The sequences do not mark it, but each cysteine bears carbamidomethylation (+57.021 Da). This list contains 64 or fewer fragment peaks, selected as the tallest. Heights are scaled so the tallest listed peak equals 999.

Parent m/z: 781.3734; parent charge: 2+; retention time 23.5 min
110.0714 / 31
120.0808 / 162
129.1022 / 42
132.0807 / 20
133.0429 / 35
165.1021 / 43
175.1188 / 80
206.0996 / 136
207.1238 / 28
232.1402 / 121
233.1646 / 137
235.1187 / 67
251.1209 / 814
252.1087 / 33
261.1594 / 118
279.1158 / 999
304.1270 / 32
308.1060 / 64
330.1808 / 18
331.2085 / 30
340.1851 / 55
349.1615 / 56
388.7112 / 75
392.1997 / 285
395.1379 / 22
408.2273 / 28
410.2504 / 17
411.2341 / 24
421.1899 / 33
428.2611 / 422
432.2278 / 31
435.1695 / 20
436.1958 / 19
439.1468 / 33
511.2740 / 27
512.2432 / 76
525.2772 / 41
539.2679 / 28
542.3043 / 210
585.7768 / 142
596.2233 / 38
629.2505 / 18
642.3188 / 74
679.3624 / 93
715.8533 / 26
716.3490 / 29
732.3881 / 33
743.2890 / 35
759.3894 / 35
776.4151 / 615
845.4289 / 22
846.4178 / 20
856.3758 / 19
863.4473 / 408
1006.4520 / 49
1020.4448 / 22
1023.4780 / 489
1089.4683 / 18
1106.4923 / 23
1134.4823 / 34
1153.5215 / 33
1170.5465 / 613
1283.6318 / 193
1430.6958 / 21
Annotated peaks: imm. H = 110.0714; imm. F = 120.0808; imm. C(cam) = 133.0429; y1 = 175.1188; int. PH-CO = 207.1238; y2 = 232.1402; int. FI-CO = 233.1646; int. PH = 235.1187; a2 = 251.1209; int. HN = 252.1087; int. FI = 261.1594; b2 = 279.1158; int. FC = 308.1060; y3 = 331.2085; y6^2 = 340.1851; int. PHN = 349.1615; y7^2 = 388.7112; b3 = 392.1997; int. FCS = 395.1379; int. FIF = 408.2273; y4-H2O = 410.2504; y4-NH3 = 411.2341; int. IFC = 421.1899; y4 = 428.2611; y8^2 = 432.2278; int. SPHN = 436.1958; a4 = 511.2740; y9^2 = 512.2432; y5-NH3 = 525.2772; b4 = 539.2679; y5 = 542.3043; y10^2 = 585.7768; y11^2 = 642.3188; y6 = 679.3624; y12^2 = 715.8533; y12^2 isotope = 716.3490; y7-NH3 = 759.3894; y7 = 776.4151; y8-H2O = 845.4289; y8-NH3 = 846.4178; y8 = 863.4473; y9-NH3 = 1006.4520; b8 = 1020.4448; y9 = 1023.4780; a9 = 1106.4923; b9 = 1134.4823; y10-NH3 = 1153.5215; y10 = 1170.5465; y11 = 1283.6318; y12 = 1430.6958
Ranking:
  MFIFCSPHNPVGR 99%
PTMs: only the fixed ones | Elemental formula: C70H104N20O17S2 | Calculated monoisotopic mass: 1560.7330 Da | Error: -0.5 ppm | Share of listed intensity explained: 93% | Cleavages seen: 12 of 12 | Organism: Coprothermobacter proteolyticus | Observed mass: 1560.732 Da | Order not shown by the fragments: none

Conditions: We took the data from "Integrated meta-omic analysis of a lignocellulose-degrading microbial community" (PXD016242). Digest: trypsin. How were the spectra acquired? On Q Exactive, using HCD.